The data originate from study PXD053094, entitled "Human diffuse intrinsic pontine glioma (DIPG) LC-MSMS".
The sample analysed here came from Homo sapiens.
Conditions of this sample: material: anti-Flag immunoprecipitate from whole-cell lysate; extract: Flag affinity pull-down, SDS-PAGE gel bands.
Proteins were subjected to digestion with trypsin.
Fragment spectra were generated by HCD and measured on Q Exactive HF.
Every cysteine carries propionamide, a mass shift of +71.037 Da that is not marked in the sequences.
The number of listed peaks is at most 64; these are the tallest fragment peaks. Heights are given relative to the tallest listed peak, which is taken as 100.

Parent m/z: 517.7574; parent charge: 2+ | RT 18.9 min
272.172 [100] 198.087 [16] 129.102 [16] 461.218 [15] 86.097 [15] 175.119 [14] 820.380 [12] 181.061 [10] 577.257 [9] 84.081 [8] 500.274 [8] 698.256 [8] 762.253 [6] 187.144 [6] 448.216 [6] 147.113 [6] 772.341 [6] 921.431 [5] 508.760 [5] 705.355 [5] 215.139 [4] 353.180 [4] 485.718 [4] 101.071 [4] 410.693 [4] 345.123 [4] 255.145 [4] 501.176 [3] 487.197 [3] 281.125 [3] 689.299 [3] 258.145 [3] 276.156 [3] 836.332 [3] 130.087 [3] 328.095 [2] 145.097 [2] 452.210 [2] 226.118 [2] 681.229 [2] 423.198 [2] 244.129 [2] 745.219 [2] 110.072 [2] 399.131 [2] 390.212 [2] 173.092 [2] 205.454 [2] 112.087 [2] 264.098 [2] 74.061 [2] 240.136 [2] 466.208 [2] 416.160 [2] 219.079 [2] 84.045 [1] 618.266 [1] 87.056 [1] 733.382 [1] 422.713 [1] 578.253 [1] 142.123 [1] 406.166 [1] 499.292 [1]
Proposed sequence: ITDKESGER, probability 0.99
Theoretical neutral mass: 1033.5040 Da; Precursor error: -3.6 ppm; Intensity explained: 32%; Species: Homo sapiens; Neutral mass: 1033.500 Da; Residues the ladder does not order: S6-E8
Fragment matches: 74.061 is Imm-T | 84.045 is Imm-E-H2O | 84.081 is Imm-K-NH3 | 86.097 is Imm-L/I | 112.087 is Imm-R-NH3 | 175.119 is y1 | 187.144 is a2 | 215.139 is b2 | 353.180 is y6(2+) | 410.693 is y7(2+) | 448.216 is y4 | 452.210 is y8-H2O(2+) | 461.218 is y8(2+) | 508.760 is prec-H2O(2+) | 577.257 is y5 | 705.355 is y6 | 820.380 is y7 | 921.431 is y8